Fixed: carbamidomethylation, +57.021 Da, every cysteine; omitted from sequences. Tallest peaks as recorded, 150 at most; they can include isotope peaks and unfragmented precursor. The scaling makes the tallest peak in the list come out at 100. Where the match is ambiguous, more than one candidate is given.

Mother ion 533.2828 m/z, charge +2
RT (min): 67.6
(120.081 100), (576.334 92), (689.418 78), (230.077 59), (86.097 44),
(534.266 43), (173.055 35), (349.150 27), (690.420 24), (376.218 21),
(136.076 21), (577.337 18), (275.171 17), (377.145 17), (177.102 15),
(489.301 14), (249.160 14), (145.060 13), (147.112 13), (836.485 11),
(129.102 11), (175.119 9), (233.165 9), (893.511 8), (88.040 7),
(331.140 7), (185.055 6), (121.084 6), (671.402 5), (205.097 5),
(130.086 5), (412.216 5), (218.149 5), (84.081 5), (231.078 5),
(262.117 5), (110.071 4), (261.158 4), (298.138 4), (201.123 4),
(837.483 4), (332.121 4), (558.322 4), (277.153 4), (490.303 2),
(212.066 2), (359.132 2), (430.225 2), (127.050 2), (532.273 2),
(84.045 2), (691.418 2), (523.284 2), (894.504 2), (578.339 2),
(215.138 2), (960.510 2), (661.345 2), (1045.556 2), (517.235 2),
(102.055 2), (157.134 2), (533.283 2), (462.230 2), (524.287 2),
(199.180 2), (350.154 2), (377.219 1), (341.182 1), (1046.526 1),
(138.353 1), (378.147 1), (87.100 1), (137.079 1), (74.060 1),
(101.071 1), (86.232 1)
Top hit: DGGFLSLTGAK
Est. probability: 99%
Could also be: n/a
Modifications: none
Precursor error: +0.8 ppm
Share of listed intensity explained: 82%
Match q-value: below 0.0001
Labelled peaks: 147.112 = y1; 218.149 = y2; 275.171 = y3; 376.218 = y4; 489.301 = y5; 576.334 = y6; 689.418 = y7; 836.485 = y8; 893.511 = y9; 173.055 = b2; 230.077 = b3; 377.145 = b4; 129.102 = y1-H2O; 130.086 = y1-NH3; 201.123 = y2-NH3; 558.322 = y6-H2O; 671.402 = y7-H2O; 212.066 = b3-H2O; 359.132 = b4-H2O; 88.040 = a1; 145.060 = a2; 349.150 = a4; 533.283 = p 2+; 177.102 = GF-CO internal; 205.097 = GF internal; 215.138 = LT internal; 233.165 = FL-CO internal; 261.158 = FL internal; 262.117 = GGF internal; 74.060 = imm T; 84.081 = imm K-NH3; 86.097 = imm L/I; 120.081 = imm F; 87.100 = imm L/I 13C; 121.084 = imm F 13C; 231.078 = b3 13C; 350.154 = a4 13C; 377.219 = y4 13C; 378.147 = b4 13C; 490.303 = y5 13C; 577.337 = y6 13C; 578.339 = y6 13C2; 690.420 = y7 13C; 691.418 = y7 13C2; 837.483 = y8 13C

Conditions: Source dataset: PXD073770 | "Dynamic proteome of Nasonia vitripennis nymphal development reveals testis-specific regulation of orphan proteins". Source organism: Nasonia vitripennis. Proteolytic enzyme: trypsin. Instrument | Q Exactive HF.